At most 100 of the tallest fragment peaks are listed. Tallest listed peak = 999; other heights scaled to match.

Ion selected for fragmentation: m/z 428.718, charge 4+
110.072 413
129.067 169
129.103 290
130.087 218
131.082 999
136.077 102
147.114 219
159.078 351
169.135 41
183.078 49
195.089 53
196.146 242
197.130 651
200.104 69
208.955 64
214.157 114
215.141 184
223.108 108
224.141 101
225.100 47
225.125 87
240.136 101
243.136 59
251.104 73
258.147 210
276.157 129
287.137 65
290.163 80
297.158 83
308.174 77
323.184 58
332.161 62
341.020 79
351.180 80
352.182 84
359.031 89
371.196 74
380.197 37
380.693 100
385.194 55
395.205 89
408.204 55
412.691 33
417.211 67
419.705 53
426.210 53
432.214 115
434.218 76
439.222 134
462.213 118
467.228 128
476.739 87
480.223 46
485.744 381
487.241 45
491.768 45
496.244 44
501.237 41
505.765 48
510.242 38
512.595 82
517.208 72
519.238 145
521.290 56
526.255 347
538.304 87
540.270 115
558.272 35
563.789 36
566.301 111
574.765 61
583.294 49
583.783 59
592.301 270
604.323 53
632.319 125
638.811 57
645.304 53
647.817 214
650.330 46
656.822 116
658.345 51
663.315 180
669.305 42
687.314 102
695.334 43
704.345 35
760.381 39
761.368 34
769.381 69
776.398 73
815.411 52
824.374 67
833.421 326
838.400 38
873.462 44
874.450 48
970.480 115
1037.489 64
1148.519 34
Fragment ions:
147.114 y1 +K
276.157 y2 +E
439.222 y3 +Y
526.255 y4 +S
663.315 y5 +H
332.161 y5(2+)
776.398 y6 +L
833.421 y7 +G
417.211 y7(2+)
970.480 y8 +H
485.744 y8(2+)
563.789 y10(2+) +GV
592.301 y11(2+) +G
395.205 y11(3+)
656.822 y12(2+) +E
159.078 b2 +SA
287.137 b3 +Q
129.103 y1-H2O
130.087 y1-NH3
258.147 y2-H2O
645.304 y5-H2O
815.411 y7-H2O
408.204 y7-H2O(2+)
476.739 y8-H2O(2+)
583.294 y11-H2O(2+)
583.783 y11-NH3(2+)
647.817 y12-H2O(2+)
131.082 a2
195.089 int HG
200.104 int AQ
215.141 int IE-CO
223.108 int SY-CO
225.100 int HS
225.125 int IE-H2O
243.136 int IE
251.104 int SY
308.174 int HGL
351.180 int GGVH
371.196 int QIE
517.208 int HSYE
110.072 immonium H
136.077 immonium Y
Best hit: SAQIEGGVHGLHSYEK
ID confidence: 0.99
Modified residues: none
Bonds covered: 13 of 15
Taxon: Homo sapiens
Observed mass: 1710.843 Da
Stretches of unproven order: S1-A2, G7-V8

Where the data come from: organism=Homo sapiens. Fragmentation was carried out by HCD.